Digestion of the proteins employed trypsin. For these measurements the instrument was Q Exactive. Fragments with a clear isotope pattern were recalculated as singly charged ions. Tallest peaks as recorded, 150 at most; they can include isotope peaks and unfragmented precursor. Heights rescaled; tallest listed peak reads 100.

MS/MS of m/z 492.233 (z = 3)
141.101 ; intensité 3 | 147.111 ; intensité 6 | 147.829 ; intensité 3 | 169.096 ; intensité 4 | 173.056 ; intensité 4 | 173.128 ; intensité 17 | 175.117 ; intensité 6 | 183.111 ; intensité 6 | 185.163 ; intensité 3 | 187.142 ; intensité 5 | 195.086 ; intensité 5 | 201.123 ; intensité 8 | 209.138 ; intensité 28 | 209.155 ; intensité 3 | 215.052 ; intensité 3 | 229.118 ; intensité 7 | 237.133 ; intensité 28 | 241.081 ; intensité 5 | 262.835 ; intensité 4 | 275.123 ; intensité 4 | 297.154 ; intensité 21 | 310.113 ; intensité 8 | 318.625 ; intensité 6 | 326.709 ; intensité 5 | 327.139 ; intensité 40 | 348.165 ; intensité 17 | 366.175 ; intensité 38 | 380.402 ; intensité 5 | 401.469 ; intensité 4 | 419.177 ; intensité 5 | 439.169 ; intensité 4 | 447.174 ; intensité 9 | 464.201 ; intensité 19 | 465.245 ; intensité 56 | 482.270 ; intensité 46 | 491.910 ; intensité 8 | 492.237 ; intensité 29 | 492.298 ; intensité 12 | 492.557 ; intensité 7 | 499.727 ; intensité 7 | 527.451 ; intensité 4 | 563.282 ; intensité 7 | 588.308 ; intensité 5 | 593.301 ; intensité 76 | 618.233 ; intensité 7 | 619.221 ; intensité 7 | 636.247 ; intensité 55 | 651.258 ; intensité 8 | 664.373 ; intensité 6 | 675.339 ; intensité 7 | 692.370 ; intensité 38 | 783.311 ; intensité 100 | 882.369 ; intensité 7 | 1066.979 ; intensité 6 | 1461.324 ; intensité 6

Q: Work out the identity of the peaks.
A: y2-NH3 = 173.056, internal HG = 195.086, internal VE-CO = 201.123, a2 = 209.138, internal VE = 229.118, b2 = 237.133, internal HH = 275.123, b5^2 = 297.154, y3-NH3 = 310.113, y6^2 = 318.625, y3 = 327.139, b3-H2O = 348.165, b3 = 366.175, y4-NH3 = 447.174, y4 = 464.201, b4 = 465.245, b5 = 593.301, y6-H2O = 618.233, y6-NH3 = 619.221, y6 = 636.247, a6 = 664.373, b6-NH3 = 675.339, b6 = 692.370, y7 = 783.311, y8 = 882.369

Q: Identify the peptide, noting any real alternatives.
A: HVEVQVFGDHHGN
Estimated confidence: 99%

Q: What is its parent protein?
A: Methylcrotonoyl-CoA carboxylase subunit alpha, mitochondrial (MCCC1, Q96RQ3), residues 255 to 267.

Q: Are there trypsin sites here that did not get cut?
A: Zero missed sites.

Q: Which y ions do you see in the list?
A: y3, y4, y6, y7 and y8.